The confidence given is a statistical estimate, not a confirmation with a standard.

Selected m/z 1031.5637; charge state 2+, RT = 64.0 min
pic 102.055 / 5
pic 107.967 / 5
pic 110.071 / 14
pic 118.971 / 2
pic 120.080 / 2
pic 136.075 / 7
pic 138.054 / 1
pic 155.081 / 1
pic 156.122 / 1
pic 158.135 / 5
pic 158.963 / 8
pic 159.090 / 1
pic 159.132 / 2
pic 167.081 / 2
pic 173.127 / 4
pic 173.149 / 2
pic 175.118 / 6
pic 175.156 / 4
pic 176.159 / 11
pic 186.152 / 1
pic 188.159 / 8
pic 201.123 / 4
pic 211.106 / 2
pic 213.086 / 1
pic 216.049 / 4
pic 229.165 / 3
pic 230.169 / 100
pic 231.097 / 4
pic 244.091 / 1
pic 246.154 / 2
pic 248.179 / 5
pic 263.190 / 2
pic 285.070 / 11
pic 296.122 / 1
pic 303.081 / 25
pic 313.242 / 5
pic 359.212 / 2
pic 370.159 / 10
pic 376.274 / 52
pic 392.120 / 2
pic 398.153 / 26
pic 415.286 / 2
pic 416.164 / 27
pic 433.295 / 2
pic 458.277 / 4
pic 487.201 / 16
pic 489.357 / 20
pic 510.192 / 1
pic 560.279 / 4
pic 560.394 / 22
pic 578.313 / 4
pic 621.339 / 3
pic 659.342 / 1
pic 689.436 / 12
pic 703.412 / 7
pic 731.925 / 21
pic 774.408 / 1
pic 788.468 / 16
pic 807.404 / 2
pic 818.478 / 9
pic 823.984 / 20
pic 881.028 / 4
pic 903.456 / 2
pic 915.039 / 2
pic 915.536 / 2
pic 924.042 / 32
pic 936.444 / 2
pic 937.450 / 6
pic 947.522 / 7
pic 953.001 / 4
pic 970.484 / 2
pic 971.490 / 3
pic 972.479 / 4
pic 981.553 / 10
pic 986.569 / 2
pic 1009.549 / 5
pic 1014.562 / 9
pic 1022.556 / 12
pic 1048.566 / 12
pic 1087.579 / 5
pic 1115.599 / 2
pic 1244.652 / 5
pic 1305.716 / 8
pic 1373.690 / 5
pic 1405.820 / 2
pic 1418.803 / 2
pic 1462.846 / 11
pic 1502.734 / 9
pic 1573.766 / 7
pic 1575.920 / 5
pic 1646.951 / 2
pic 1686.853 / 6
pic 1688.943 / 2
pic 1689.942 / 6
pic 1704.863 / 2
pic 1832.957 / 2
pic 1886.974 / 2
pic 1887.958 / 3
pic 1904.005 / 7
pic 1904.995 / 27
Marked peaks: 376.274 -> y1 +K[TMT6plex], 489.357 -> y2 +L, 560.394 -> y3 +A, 689.436 -> y4 +E, 818.478 -> y5 +E, 947.522 -> y6 +E, 1048.566 -> y7 +T, 1014.562 -> b7, 1115.599 -> b8 +T, 1244.652 -> b9 +E, 1373.690 -> b10 +E, 1502.734 -> b11 +E, 1573.766 -> b12 +A, 1686.853 -> b13 +L, 986.569 -> a7, 1022.556 -> precursor-H2O(2+), 102.055 -> imm. E, 230.169 -> whole tag
Best candidate: [TMT6plex]-DSLALGK[Succinyl]TEEEALK[TMT6plex]
P(correct): 0.85
Runners-up: none
PTMs: a TMT 6/10/11-plex tag on the N-terminus, succinylation on K7 and a TMT 6/10/11-plex tag on K14
Elemental formula: C84[13C]8H154N18[15N]2O32
Matched intensity: 37%
Cleavages seen: 7 of 13
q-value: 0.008
Precursor neutral mass: 2061.113 Da
Order not shown by the fragments: D1-K7

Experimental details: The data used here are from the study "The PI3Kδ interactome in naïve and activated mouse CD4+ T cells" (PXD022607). Taxonomy: Mus musculus. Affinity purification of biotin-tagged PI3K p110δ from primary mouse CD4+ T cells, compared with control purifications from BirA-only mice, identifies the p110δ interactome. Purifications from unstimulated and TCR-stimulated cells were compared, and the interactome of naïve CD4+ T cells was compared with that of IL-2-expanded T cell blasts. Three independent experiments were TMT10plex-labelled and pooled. Recorded for this sample: material: CD4+ T cell blasts; extract: streptavidin affinity purification; mixed: p110δ-AviTag vs control pull-down, unstimulated vs TCR-stimulated. Proteins were digested with trypsin. MS instrument: Q Exactive Plus | fragmentation: HCD.